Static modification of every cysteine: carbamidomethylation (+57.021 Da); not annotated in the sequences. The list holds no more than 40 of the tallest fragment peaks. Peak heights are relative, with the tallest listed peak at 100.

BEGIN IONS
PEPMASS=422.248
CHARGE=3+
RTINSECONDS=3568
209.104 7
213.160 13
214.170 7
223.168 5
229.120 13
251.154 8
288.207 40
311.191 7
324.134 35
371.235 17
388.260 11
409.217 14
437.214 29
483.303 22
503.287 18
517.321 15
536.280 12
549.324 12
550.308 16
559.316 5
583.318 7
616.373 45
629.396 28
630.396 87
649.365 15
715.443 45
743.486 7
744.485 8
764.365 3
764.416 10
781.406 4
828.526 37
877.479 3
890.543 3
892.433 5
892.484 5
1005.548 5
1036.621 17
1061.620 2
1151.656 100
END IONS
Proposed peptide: LDAHLVLDQLK 99%
Modified residues: none
Monoisotopic mass: 1263.7187 Da
Explained intensity: 62%
Observed mass: 1263.722 Da
Residues whose order the peaks leave open: L10-K11
Fragment matches:
y3 +QLK: 388.26
y4 +D: 503.29
y5 +L: 616.37
y6 +V: 715.44
y7 +L: 828.53
y8^2 +H: 483.30
y9 +A: 1036.62
y10 +D: 1151.66
b2 +LD: 229.12
b4 +AH: 437.21
b5 +L: 550.31
b6 +V: 649.37
b8 +LD: 877.48
b9 +Q: 1005.55
y3-NH3: 371.24
int. AH: 209.10
int. LV: 213.16
int. HL: 251.15
int. DAH: 324.13

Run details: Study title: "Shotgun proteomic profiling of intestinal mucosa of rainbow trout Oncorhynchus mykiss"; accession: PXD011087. The sample was sourced from Oncorhynchus mykiss. Sample details: material: posterior intestinal mucosa; treatment: Yersinia ruckeri biotype 1 (CSF007-82) bath exposure; time: 3 days post exposure; extract: FASP tryptic digest. Digestion of the proteins employed trypsin. The experiment used TripleTOF 5600 as its mass spectrometer.